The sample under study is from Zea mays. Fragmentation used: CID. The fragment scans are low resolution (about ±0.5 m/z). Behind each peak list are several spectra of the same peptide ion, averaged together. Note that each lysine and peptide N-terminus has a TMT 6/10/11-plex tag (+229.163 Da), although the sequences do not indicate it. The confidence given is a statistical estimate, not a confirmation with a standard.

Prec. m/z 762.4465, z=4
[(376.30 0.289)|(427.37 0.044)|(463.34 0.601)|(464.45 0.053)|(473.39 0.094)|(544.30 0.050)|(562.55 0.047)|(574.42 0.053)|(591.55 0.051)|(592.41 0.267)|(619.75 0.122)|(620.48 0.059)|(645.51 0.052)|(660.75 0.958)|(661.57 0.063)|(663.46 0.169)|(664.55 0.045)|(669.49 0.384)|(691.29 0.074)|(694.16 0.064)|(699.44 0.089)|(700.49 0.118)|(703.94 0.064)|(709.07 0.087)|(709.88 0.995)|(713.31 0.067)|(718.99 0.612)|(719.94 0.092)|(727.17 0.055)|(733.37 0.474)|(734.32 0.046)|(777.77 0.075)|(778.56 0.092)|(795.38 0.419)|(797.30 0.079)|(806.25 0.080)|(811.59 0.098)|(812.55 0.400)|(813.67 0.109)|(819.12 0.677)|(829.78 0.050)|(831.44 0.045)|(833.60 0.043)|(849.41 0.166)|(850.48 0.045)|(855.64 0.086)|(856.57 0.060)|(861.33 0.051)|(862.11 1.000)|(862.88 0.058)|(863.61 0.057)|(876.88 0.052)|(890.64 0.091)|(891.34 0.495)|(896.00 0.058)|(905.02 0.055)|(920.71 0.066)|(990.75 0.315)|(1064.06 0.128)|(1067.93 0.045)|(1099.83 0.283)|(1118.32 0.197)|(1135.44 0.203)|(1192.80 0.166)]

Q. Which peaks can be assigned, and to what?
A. y1 at 376.30; y2 at 463.34; y2 iso1 at 464.45; b3 at 473.39; y3-H2O at 574.42; y3 at 592.41; y4 at 663.46; y4 iso1 at 664.55; b11^2 at 669.49; b5 at 699.44; b12^2 at 718.99; y5 at 778.56; y11^2 at 806.25; b6 at 812.55; b6 iso1 at 813.67; y6-H2O at 831.44; y6 at 849.41; y6 iso1 at 850.48; y12^2 at 855.64; y13^2 at 905.02; b15^2 at 990.75; b16^2 at 1064.06; b17^2 at 1099.83; y17^2 at 1118.32; b18^2 at 1135.44; b19^2 at 1192.80

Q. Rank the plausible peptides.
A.
1. GVSLLLPTDIVVADKFAADAESK [almost certain, 99%]

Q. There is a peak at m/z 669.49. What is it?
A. m/z 669.49 = b11^2; the first 11 residues (GVSLLLPTDIV), charge 2+.

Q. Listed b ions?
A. b3, b5, b6, b11, b12, b15, b16, b17, b18 and b19.